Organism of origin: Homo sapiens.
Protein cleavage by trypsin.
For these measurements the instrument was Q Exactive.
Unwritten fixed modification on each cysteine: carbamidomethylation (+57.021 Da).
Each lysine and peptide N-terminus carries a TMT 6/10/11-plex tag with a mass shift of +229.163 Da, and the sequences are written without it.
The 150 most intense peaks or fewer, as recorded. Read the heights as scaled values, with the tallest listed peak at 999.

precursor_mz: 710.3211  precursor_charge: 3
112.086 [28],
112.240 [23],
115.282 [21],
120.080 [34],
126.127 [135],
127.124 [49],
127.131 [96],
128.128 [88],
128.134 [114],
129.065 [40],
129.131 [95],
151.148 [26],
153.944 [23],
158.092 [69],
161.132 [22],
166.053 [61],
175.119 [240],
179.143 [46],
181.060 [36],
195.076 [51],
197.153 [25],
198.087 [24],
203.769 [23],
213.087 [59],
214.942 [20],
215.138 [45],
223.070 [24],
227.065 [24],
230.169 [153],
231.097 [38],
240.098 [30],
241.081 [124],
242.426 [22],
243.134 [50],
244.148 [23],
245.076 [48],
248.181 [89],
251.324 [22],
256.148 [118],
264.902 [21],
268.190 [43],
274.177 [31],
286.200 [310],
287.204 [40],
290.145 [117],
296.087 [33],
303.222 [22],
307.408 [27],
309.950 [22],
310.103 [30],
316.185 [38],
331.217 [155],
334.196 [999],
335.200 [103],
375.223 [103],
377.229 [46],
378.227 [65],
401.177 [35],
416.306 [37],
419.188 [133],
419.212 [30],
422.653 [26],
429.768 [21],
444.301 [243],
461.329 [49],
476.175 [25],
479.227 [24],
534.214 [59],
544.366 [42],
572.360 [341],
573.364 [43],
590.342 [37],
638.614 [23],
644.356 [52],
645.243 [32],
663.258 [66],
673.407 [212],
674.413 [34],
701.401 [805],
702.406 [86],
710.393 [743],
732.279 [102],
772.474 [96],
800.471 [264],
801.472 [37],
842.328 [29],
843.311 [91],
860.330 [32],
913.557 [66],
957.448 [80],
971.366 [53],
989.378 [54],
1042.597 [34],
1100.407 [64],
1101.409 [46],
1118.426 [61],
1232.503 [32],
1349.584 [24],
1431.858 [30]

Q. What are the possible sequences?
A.
1. TIQEVLEEQS(+79.97)EDEDR [99%]

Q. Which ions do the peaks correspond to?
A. {"701.401": "b4", "572.360": "b3", "800.471": "b5", "444.301": "b2", "175.119": "y1", "673.407": "a4", "331.217": "b1", "230.169": "whole tag", "126.127": "reporter", "419.188": "y3", "290.145": "y2", "128.134": "reporter", "732.279": "y6-H3PO4", "127.131": "reporter", "772.474": "a5", "129.131": "reporter", "128.128": "reporter", "702.406": "b4 13C", "158.092": "y1-NH3", "663.258": "y5", "913.557": "b6", "1118.426": "y9-H3PO4", "534.214": "y4", "989.378": "y8-H3PO4", "243.134": "int. LE", "127.124": "reporter", "245.076": "int. ED", "215.138": "int. LE-CO", "573.364": "b3 13C", "544.366": "a3", "416.306": "a2", "801.472": "b5 13C", "401.177": "y3-H2O", "674.413": "a4 13C", "1042.597": "b7", "645.243": "y5-H2O", "860.330": "y7-H3PO4", "112.086": "immonium R-NH3", "227.065": "int. ED-H2O", "303.222": "a1"}

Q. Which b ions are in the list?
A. b1, b2, b3, b4, b5, b6 and b7.